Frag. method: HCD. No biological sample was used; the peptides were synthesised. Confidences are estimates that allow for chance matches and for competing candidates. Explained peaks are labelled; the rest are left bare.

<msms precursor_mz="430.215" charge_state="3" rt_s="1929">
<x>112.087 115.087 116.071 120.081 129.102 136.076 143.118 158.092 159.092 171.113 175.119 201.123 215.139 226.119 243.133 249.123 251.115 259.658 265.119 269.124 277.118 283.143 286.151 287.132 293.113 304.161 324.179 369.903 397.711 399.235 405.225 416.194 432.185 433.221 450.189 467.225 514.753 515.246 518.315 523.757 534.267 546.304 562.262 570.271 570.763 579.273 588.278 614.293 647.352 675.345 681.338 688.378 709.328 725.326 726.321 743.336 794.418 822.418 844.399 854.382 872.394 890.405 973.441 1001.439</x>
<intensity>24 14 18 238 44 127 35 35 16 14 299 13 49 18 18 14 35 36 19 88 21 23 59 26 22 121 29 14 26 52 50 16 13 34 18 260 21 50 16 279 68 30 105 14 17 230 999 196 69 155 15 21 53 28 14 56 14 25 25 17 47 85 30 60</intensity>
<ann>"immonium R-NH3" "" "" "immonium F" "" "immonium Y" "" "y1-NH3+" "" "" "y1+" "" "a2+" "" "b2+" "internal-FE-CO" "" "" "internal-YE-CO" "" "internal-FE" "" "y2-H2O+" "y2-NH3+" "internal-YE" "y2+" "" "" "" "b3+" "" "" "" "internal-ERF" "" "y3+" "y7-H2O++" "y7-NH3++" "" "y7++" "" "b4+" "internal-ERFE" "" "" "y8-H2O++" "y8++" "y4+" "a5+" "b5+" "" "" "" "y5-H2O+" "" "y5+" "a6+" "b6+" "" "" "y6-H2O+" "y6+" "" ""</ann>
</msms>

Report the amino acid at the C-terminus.
Arginine, R.

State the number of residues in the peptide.
A total of 9 residues.

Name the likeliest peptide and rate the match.
- IERFEFYER (0.99)